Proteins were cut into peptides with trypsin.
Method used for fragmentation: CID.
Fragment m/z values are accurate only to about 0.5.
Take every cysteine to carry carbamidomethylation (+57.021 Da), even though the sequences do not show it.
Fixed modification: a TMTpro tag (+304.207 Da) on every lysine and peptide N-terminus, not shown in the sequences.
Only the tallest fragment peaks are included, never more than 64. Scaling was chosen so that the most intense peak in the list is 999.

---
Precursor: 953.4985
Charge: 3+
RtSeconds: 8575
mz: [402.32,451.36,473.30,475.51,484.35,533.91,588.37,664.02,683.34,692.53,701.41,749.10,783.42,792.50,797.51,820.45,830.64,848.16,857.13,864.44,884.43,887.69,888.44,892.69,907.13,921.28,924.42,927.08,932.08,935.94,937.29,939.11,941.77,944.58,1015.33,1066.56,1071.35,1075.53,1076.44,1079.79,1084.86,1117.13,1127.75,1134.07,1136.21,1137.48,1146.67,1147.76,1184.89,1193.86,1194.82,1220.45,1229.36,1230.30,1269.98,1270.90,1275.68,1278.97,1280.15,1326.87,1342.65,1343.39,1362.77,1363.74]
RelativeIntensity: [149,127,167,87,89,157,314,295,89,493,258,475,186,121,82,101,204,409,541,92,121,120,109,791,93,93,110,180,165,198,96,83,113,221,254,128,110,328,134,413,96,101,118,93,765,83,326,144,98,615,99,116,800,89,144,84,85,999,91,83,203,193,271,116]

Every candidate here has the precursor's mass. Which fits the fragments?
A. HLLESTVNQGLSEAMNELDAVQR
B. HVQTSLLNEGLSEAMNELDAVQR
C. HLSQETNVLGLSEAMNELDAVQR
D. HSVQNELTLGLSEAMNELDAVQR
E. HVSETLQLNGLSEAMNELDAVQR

A. Series b and y, matched ions: 29 for A, 25 for B, 24 for C, 24 for D and 24 for E.

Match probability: 99%
Assigned peaks: {"402.32": "y3 +VQR", "473.30": "y4 +A", "588.37": "y5 +D", "701.41": "y6 +L", "830.64": "y7 +E", "944.58": "y8 +N", "1075.53": "y9 +M", "1146.67": "y10 +A", "1275.68": "y11 +E", "1362.77": "y12 +S", "797.51": "b4", "1084.86": "b7 +STV", "1326.87": "b9 +NQ", "664.02": "b9++", "692.53": "b10++ +G", "749.10": "b11++ +L", "792.50": "b12++ +S", "857.13": "b13++ +E", "892.69": "b14++ +A", "1015.33": "b16++ +MN", "1079.79": "b17++ +E", "1136.21": "b18++ +L", "1193.86": "b19++ +D", "1229.36": "b20++ +A", "1278.97": "b21++ +V", "1342.65": "b22++ +Q", "848.16": "b13-H2O++", "1184.89": "b19-H2O++", "1076.44": "y9 M+1", "1147.76": "y10 M+1", "1363.74": "y12 M+1"}